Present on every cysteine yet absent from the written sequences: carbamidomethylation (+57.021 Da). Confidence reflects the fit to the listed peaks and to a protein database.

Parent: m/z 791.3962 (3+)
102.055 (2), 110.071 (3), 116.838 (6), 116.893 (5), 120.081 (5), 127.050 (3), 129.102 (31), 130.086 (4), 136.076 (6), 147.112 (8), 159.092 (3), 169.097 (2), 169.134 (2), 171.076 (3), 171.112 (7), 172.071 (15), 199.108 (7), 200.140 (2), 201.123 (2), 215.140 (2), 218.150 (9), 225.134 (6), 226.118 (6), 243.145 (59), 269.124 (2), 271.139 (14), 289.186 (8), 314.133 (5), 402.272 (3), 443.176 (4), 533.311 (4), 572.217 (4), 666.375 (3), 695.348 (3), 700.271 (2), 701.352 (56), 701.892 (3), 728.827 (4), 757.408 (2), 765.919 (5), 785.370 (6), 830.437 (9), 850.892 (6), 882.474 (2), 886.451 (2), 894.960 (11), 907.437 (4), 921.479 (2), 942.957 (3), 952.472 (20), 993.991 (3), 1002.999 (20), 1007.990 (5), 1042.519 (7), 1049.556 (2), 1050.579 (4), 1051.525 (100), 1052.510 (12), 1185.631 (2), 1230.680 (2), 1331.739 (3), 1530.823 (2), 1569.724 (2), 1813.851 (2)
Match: GGGVPTDEEQATGLEREIMLAAK - near certain
Modified residues: none
Elemental formula: C99H166N28O37S
Precursor mass error: -0.9 ppm
Intensity explained: 68%
Cleavages seen: 15 of 22
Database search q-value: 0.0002
Protein: Cytochrome c oxidase subunit 5B, mitochondrial (COX5B, P10606)
Protein positions: 34-56
Species: Homo sapiens
Precursor neutral mass: 2371.167 Da
Stretches of unproven order: G13-I18
Matched peaks:
147.11,y1
218.15,y2
289.19,y3
402.27,y4
533.31,y5
1230.68,y11
1331.74,y12
666.38,y12(2+)
701.89,y13(2+)
1530.82,y14
765.92,y14(2+)
830.44,y15(2+)
894.96,y16(2+)
952.47,y17(2+)
1003.00,y18(2+)
1051.53,y19(2+)
172.07,b3
271.14,b4
129.10,y1-18
130.09,y1-17
200.14,y2-18
201.12,y2-17
757.41,y14-17(2+)
886.45,y16-17(2+)
993.99,y18-18(2+)
243.15,a4
171.11,int GL
199.11,int PT
314.13,int PTD
443.18,int PTDE
572.22,int PTDEE
102.06,imm. E

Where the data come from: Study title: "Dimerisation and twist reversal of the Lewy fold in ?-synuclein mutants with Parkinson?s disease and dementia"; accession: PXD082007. organism=Homo sapiens. The peptides result from digestion with trypsin. Note that fragmentation was by HCD.